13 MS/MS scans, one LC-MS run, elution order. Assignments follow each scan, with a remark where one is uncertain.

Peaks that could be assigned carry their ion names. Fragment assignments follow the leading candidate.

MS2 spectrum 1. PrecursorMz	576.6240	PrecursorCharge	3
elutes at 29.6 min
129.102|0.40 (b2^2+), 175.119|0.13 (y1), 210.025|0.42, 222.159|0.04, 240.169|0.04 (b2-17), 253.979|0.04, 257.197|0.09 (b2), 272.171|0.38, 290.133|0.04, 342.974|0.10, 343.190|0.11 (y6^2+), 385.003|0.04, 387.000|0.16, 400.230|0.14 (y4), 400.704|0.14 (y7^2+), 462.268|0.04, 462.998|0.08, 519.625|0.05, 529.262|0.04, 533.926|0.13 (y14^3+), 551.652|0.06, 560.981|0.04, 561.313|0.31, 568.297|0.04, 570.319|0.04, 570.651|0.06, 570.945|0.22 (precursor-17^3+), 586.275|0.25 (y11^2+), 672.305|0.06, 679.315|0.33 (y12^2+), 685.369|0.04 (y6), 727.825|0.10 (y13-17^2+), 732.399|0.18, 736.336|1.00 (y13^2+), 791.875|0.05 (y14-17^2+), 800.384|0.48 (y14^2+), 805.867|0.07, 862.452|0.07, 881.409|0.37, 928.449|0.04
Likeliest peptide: KKNWGGQEDREPAGR
Conf.: 0.99
Alternatives: none in contention
Mods: none
Explained intensity: 57%
Observed mass: 1726.850 Da

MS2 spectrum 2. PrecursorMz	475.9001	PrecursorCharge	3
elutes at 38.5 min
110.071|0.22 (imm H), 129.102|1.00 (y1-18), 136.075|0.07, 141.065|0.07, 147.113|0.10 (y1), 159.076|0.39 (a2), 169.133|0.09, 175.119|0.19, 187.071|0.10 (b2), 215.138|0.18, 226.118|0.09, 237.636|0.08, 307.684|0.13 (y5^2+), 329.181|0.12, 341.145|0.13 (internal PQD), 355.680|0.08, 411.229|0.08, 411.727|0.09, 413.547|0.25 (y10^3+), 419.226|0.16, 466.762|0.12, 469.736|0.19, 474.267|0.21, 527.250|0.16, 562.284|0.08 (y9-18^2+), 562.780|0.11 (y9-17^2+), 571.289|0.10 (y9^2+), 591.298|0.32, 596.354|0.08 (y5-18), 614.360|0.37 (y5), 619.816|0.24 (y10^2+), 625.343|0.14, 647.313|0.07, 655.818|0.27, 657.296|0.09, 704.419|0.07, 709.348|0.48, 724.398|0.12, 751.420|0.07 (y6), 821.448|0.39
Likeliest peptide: DAPQDFHPDRVK with an M+1 precursor
Conf.: 0.90
Alternatives: none in contention
Mods: none
Explained intensity: 46%
Observed mass: 1424.678 Da (M+1 peak)

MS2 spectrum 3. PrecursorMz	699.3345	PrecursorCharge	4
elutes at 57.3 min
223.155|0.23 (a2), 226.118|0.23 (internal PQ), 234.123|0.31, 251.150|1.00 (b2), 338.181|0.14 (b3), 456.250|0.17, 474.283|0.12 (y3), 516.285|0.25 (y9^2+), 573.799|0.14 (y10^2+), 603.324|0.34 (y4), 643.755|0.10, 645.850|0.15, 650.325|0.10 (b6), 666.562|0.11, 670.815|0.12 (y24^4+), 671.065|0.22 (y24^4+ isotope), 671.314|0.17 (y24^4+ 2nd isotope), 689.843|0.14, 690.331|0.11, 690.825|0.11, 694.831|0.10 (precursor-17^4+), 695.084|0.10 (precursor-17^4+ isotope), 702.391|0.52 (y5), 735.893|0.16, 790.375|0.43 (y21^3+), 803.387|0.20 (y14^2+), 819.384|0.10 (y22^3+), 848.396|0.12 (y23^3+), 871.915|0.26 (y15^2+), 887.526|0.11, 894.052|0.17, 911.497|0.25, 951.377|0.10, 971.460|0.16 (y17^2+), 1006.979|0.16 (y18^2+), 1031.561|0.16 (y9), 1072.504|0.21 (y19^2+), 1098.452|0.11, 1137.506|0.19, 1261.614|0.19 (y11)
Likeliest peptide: LHSSPQMAAQHNMVDDGSGKVEIWR with an M+1 precursor
Conf.: 0.90
Alternatives: none in contention
Mods: none
Explained intensity: 72%
Observed mass: 2793.309 Da (M+1 peak)

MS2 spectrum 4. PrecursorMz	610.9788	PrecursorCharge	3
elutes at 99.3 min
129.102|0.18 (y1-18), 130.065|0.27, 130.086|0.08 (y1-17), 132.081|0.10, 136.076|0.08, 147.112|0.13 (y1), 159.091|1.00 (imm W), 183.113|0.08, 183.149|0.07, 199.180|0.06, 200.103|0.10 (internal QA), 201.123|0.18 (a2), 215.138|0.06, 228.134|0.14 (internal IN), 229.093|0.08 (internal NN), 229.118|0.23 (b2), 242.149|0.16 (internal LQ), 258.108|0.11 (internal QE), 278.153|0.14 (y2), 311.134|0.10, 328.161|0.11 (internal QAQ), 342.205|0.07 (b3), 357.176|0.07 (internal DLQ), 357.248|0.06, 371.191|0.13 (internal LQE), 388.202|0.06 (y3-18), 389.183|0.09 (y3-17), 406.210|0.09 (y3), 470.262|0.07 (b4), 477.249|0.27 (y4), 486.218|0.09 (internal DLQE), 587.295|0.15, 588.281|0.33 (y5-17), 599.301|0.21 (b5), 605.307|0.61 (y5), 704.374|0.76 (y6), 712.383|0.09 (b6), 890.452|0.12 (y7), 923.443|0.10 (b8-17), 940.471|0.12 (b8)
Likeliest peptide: LDLQEINNWVQAQMK with an M+1 precursor
Conf.: 0.90
Alternatives: none in contention
Mods: none
Explained intensity: 85%
Observed mass: 1829.915 Da (M+1 peak)

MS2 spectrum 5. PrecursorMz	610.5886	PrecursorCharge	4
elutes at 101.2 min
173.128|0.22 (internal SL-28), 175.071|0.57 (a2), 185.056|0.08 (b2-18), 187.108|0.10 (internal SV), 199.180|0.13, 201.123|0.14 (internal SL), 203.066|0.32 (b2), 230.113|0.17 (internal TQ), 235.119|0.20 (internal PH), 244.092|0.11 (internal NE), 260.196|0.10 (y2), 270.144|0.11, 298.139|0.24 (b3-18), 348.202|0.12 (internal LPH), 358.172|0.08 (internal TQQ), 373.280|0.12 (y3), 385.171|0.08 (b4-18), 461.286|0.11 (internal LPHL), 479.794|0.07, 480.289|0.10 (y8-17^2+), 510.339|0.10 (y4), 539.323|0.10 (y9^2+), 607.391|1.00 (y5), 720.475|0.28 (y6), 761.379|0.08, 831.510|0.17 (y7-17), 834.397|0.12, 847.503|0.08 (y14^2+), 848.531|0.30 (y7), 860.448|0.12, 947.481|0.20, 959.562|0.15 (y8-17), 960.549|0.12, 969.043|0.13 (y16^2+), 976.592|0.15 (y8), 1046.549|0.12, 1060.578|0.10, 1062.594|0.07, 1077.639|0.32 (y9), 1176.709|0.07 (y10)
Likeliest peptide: DSLSVNEFKELVTQQLPHLLK with an M+1 precursor
Conf.: 0.90
Alternatives: none in contention
Mods: none
Explained intensity: 82%
Observed mass: 2438.325 Da (M+1 peak)

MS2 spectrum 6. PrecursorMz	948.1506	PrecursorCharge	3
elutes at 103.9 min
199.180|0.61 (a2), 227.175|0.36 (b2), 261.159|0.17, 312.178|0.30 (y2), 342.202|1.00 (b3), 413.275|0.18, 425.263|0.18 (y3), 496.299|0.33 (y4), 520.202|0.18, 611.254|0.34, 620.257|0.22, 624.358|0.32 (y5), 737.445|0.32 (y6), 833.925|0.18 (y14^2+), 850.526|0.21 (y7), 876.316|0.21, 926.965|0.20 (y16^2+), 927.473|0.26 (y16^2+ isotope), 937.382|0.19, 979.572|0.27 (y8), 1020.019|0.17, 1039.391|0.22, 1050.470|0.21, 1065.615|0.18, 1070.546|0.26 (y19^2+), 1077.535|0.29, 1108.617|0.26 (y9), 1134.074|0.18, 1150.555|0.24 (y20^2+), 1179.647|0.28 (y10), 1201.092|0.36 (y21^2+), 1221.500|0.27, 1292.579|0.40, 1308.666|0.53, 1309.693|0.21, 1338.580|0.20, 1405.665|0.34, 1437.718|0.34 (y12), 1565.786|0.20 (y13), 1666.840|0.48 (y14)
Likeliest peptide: LLDVTC[+57.0215]SSLSVTQEEAEELLQALHR with an M+1 precursor
Conf.: 0.90
Alternatives: none in contention
Mods: carbamidomethylation on C6
Explained intensity: 60%
Observed mass: 2841.430 Da (M+1 peak)

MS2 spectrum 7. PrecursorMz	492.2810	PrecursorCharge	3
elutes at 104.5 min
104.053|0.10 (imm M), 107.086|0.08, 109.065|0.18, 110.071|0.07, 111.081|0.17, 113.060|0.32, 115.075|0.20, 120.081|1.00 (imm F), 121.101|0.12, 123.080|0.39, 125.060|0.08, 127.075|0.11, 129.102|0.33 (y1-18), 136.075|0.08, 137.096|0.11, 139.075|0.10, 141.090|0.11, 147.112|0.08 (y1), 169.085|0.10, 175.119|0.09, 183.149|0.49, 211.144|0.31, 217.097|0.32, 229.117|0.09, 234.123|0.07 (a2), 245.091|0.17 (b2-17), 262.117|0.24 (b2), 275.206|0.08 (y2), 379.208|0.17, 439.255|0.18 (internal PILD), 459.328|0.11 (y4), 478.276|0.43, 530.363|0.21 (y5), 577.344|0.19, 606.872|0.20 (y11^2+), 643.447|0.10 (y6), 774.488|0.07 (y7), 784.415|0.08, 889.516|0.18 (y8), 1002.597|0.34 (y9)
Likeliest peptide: FNPILDMLAALKK with an M+1 precursor
Conf.: 0.45
Alternatives: FN[+0.9840]PILDMLAALKK - 0.45
Observed mass: 1473.821 Da (M+1 peak)

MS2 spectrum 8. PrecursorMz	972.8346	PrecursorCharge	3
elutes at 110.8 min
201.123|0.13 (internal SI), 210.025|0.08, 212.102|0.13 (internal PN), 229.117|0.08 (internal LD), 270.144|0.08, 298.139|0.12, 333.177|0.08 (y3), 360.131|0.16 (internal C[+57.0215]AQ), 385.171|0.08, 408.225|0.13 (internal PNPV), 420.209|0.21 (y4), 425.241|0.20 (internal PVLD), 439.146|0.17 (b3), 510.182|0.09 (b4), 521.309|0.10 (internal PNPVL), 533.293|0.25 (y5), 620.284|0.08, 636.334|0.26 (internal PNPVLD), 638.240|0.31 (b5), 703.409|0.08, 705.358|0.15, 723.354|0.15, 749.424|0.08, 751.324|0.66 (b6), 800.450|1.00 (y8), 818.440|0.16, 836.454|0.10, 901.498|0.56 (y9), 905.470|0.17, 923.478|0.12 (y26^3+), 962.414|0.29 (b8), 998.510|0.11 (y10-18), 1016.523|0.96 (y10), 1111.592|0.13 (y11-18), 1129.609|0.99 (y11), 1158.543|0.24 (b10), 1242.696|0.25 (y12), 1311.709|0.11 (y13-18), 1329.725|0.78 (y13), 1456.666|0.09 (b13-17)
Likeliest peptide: FMC[+57.0215]AQLPNPVLDSISIIDTPGILSGEK with an M+1 precursor
Conf.: 0.90
Alternatives: none in contention
Mods: carbamidomethylation on C3
Explained intensity: 86%
Observed mass: 2915.482 Da (M+1 peak)

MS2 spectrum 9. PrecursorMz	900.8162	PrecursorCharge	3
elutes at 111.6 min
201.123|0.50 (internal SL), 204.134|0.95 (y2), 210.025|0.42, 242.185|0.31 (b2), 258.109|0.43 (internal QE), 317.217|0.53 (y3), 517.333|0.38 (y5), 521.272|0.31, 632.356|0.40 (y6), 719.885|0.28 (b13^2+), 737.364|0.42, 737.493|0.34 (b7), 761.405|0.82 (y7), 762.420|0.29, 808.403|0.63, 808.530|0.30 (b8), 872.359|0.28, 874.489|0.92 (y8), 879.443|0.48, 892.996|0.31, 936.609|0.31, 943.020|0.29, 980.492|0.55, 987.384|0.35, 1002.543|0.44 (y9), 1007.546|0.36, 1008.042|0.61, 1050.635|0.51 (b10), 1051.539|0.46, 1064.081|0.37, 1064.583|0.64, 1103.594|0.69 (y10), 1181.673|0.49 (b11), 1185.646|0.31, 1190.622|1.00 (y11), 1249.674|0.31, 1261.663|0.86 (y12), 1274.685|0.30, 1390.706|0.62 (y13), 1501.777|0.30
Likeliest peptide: KLPLTALAQNMQEASTQLEDSLLGK with an M+1 precursor
Conf.: 0.90
Alternatives: none in contention
Mods: none
Explained intensity: 56%
Observed mass: 2699.427 Da (M+1 peak)

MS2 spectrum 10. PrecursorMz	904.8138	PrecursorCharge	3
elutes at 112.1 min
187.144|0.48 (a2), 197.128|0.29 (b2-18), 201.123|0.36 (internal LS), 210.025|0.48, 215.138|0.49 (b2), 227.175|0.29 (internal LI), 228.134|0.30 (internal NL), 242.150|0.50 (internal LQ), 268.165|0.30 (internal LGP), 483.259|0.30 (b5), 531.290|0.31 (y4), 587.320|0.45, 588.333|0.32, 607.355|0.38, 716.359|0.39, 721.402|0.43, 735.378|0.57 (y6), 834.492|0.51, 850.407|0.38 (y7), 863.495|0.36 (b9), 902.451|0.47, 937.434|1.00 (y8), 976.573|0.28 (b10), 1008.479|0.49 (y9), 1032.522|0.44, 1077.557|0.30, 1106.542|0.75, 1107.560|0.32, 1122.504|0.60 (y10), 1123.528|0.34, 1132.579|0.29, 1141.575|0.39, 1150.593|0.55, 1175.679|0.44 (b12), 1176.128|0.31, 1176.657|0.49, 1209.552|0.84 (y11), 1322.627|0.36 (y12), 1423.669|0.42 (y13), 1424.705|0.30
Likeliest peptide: TLGPNPGLILQALTLSNASDGFNLER with an M+1 precursor
Conf.: 0.80
Alternatives: TLGPNPGLILQ[+0.9840]ALTLSNASDGFNLER - 0.05
Observed mass: 2711.420 Da (M+1 peak)

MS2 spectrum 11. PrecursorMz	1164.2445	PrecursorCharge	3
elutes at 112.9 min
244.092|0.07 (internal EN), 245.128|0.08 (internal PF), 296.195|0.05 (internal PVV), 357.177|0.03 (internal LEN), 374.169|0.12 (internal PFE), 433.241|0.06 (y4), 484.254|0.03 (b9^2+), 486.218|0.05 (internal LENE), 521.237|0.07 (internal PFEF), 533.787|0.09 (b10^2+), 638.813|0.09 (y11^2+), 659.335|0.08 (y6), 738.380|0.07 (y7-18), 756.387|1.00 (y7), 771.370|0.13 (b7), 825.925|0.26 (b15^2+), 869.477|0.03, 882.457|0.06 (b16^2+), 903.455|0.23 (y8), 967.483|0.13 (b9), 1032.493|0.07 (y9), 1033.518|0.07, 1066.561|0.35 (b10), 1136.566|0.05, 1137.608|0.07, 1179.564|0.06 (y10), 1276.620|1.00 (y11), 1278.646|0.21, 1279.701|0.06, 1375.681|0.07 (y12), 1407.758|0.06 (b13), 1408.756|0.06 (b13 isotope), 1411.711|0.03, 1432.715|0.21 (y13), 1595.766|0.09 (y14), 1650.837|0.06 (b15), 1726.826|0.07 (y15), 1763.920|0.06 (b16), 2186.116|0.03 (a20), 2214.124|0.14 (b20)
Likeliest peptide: SAIRDNNPVVVLENELMYGVPFEFPPEAQSK with an M+1 precursor
Conf.: 0.90
Alternatives: none in contention
Mods: none
Explained intensity: 91%
Observed mass: 3489.712 Da (M+1 peak)

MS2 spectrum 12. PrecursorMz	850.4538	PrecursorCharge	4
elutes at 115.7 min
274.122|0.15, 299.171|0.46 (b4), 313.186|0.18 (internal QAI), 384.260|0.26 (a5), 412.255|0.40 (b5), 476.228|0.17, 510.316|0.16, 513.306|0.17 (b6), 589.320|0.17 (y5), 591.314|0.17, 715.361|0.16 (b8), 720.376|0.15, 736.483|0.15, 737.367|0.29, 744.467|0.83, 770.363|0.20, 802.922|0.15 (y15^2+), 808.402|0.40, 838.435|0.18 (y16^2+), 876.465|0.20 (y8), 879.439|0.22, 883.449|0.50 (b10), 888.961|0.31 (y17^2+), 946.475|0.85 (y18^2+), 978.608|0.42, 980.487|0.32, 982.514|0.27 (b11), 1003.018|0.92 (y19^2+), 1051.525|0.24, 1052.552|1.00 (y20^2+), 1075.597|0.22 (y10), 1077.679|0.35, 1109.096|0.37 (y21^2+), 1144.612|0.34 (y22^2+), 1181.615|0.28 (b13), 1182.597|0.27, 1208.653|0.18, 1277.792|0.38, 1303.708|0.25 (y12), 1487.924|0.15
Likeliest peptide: GVAALTSDPAVQAIVLDTASDVLDKASSLIEEAK with an M+1 precursor
Conf.: 0.90
Alternatives: none in contention
Mods: none
Explained intensity: 60%
Observed mass: 3397.786 Da (M+1 peak)

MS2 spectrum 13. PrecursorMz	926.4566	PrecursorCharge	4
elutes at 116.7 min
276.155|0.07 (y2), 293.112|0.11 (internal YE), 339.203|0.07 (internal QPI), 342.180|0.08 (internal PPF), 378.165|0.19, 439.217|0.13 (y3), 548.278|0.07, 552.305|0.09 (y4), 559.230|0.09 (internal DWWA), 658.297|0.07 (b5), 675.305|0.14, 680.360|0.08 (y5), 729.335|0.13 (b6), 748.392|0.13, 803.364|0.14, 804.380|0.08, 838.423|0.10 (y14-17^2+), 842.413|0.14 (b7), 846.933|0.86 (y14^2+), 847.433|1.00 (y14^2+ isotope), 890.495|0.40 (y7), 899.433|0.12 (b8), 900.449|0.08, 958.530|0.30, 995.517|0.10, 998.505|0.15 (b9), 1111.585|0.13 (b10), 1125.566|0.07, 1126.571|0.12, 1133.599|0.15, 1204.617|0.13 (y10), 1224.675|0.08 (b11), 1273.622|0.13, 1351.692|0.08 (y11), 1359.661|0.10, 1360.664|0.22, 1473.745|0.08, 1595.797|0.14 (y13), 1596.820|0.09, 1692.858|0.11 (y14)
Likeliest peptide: AVDWWALGVLIYEMAAGYPPFFADQPIQIYEK with an M+1 precursor
Conf.: 0.90
Alternatives: none in contention
Mods: none
Explained intensity: 67%
Observed mass: 3701.797 Da (M+1 peak)

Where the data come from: The sample originates from Homo sapiens. Proteolysis was carried out with trypsin. Acquired with HCD fragmentation.